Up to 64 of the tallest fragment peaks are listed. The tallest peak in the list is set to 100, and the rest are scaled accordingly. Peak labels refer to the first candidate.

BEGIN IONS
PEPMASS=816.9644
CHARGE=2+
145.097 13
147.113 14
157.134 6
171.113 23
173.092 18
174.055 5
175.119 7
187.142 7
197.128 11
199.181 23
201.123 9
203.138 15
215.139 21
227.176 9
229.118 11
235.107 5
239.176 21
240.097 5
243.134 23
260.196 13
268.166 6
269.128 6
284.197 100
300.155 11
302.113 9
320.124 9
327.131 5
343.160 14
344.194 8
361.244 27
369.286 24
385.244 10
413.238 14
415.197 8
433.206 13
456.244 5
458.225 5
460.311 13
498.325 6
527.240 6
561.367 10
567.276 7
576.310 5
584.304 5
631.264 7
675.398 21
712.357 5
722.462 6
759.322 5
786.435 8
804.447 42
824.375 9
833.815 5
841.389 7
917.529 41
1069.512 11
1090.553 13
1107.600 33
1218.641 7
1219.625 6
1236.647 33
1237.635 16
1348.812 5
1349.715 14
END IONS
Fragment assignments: 147.113 (y1+) | 171.113 (b2+) | 187.142 (internal-TL-CO) | 197.128 (internal-TL-H2O) | 199.181 (internal-LI-CO) | 201.123 (internal-TV) | 215.139 (internal-TL) | 227.176 (internal-LI) | 243.134 (internal-IE) | 260.196 (y2+) | 284.197 (b3+) | 302.113 (internal-EW(+3.99)-H2O) | 320.124 (internal-EW(+3.99)) | 361.244 (y3+) | 413.238 (internal-GLIE) | 415.197 (internal-IEW(+3.99)-H2O) | 433.206 (internal-IEW(+3.99)) | 458.225 (internal-LENT) | 460.311 (y4+) | 561.367 (y5+) | 675.398 (y6+) | 786.435 (y7-H2O+) | 804.447 (y7+) | 917.529 (y8+) | 1107.600 (y9+) | 1218.641 (y10-H2O+) | 1219.625 (y10-NH3+) | 1236.647 (y10+) | 1349.715 (y11+)
Suggested sequence: LGLIEW(+3.99)LENTVTLK
ID confidence: good
Elemental formula: C75H125N17O23
Calculated mass: 1631.9134 Da
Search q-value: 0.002
Protein's organism: Homo sapiens

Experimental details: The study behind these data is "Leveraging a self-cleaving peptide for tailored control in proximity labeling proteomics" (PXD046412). The biological material was derived from Homo sapiens. Recorded for this sample: material: cells; extract: streptavidin pull-down of biotinylated proteins. Cleavage enzyme: trypsin. The experiment used Q Exactive HF as its mass spectrometer. These are deconvoluted peaks, so an ion of higher charge, the precursor included, can appear at its 1+ m/z.